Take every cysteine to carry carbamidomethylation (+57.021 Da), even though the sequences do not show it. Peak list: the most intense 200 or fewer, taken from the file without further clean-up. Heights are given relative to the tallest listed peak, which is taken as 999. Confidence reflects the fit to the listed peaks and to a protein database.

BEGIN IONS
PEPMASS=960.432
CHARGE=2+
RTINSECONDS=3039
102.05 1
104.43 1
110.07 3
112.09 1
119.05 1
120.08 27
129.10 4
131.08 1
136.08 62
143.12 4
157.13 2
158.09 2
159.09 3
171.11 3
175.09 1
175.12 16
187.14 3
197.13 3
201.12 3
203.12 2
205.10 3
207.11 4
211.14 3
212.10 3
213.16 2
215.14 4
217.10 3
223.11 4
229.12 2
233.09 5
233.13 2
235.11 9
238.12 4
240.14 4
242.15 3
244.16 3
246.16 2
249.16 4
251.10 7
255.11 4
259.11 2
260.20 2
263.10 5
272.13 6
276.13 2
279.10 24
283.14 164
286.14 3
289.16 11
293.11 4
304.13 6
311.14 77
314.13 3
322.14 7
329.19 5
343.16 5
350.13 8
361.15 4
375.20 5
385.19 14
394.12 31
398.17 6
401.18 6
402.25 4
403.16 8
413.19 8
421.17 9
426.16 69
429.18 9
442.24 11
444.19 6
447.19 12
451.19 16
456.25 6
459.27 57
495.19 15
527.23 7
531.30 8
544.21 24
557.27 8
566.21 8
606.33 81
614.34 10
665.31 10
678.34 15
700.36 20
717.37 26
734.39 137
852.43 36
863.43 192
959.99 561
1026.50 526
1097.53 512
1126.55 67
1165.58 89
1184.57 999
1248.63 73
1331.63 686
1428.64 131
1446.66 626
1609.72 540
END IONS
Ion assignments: 175.12 y1 +R, 289.16 y2 +N, 402.25 y3 +L, 459.27 y4 +G, 606.33 y5 +F, 734.39 y6 +Q, 863.43 y7 +E, 1026.50 y8 +Y, 1097.53 y9 +A, 1184.57 y10 +S, 1331.63 y11 +F, 1446.66 y12 +D, 1609.72 y13 +Y, 311.14 b2 +YF, 158.09 y1-NH3, 272.13 y2-NH3, 442.24 y4-NH3, 717.37 y6-NH3, 1428.64 y12-H2O, 283.14 a2, 143.12 internal GL-CO, 171.11 internal GL, 205.10 internal FG, 207.11 internal FS-CO, 217.10 internal FS-H2O, 235.11 internal FS, 251.10 internal YD-CO, 263.10 internal DF, 276.13 internal QF, 279.10 internal YD, 293.11 internal YE, 304.13 internal SAY-H2O, 322.14 internal SAY, 350.13 internal DFS, 403.16 internal YEQ-H2O, 421.17 internal YEQ, 426.16 internal FYD, 102.05 imm E, 112.09 imm R-NH3, 120.08 imm F, 136.08 imm Y
Best hit: YFYDFSAYEQFGLNR - almost certain
PTMs: none
Chemical formula: C92H118N20O26
Calculated monoisotopic mass: 1918.8526 Da
Explained intensity: 81%
Cleavages seen: 13 of 14
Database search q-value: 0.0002
Observed mass: 1918.849 Da
Order not shown by the fragments: Y1-F2

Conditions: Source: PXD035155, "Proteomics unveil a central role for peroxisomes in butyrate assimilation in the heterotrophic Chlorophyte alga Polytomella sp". The biological source of the sample is Polytomella sp. SAG 198.80. Experimental condition: strain: SAG 198.80; material: cells; medium: HBP medium with butyrate (1 gC/L); time: exponential growth phase. The digestion used trypsin. Instrument for these spectra: Q Exactive HF.